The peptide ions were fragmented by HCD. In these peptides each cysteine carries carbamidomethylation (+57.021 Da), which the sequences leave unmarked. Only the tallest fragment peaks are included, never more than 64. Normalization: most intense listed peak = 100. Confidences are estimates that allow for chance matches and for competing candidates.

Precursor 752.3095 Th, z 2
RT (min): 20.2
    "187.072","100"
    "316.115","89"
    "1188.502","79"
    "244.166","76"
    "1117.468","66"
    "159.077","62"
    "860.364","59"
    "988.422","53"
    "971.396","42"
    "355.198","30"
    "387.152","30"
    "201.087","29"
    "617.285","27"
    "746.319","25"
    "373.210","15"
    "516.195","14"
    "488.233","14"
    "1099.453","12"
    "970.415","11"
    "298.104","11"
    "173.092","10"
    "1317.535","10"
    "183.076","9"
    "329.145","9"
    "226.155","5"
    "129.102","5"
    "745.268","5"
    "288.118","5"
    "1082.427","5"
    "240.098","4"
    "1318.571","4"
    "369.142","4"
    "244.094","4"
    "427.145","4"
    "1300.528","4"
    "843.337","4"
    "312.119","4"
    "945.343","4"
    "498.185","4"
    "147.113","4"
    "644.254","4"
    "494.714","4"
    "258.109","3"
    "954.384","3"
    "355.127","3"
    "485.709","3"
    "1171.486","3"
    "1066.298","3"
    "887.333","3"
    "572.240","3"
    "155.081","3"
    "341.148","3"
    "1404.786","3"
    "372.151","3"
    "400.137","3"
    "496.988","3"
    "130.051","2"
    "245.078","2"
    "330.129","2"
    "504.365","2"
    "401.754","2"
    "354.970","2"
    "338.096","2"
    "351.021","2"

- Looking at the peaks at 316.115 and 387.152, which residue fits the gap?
  Gap 71.037: alanine (A), residue mass 71.037.

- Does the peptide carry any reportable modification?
  No, nothing to report.

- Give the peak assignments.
  - y1 +K, 147.113
- y2 +P, 244.166
- y3 +E, 373.210
- y4 +D, 488.233
- y6 +EE, 746.319
- y7 +N, 860.364
- y8 +Q, 988.422
- y8²⁺, 494.714
- y9 +E, 1117.468
- y10 +A, 1188.502
- y11 +E, 1317.535
- b2 +DA, 187.072
- b3 +E, 316.115
- b4 +A, 387.152
- b5 +E, 516.195
- b6 +Q, 644.254
- b8 +NE, 887.333
- y1-H2O, 129.102
- y2-H2O, 226.155
- y3-H2O, 355.198
- y7-NH3, 843.337
- y8-H2O, 970.415
- y8-NH3, 971.396
- y8-H2O²⁺, 485.709
- y9-H2O, 1099.453
- y10-NH3, 1171.486
- y11-NH3, 1300.528
- b3-H2O, 298.104
- b4-H2O, 369.142
- b5-H2O, 498.185
- a2, 159.077
- a3, 288.118
- internal-AE-CO, 173.092
- internal-AE-H2O, 183.076
- internal-AE, 201.087
- internal-EQ-H2O, 240.098
- internal-NE, 244.094
- internal-ED, 245.078
- internal-EQ, 258.109
- internal-EAE-H2O, 312.119
- internal-AEQ, 329.145
- internal-EAE, 330.129
- internal-EQN, 372.151

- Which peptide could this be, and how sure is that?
  DAEAEQNEEDEPK (high)

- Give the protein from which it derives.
  G protein-activated inward rectifier potassium channel 4 (KCNJ5, P48544), residues 395 to 407.